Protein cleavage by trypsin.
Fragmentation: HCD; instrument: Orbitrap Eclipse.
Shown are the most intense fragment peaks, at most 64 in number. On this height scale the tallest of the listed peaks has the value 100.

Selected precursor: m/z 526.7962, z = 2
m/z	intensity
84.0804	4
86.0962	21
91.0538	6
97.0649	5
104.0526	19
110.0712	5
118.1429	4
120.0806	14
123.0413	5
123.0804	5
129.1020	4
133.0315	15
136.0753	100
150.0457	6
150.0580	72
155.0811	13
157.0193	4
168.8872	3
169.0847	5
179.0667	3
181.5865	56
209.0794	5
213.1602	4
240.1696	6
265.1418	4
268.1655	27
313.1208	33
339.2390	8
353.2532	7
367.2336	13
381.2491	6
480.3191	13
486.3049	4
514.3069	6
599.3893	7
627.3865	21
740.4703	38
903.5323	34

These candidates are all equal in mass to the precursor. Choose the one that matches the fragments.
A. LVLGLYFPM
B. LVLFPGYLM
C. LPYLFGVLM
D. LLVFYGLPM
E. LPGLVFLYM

Selected: E, LPGLVFLYM. Matched b and y ions per candidate: 3 for A, 4 for B, 2 for C, 2 for D and 8 for E.

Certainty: very strong
Interpreted peaks: 150.06 (y1+); 313.12 (y2+); 268.17 (b3+); 381.25 (b4+); 480.32 (b5+); 627.39 (b6+); 740.47 (b7+); 903.53 (b8+); 240.17 (a3+); 353.25 (a4+); 599.39 (a6+); 155.08 (int PG); 213.16 (int LV); 367.23 (int PGLV); 86.10 (Imm-L/I); 104.05 (Imm-M); 120.08 (Imm-F); 136.08 (Imm-Y)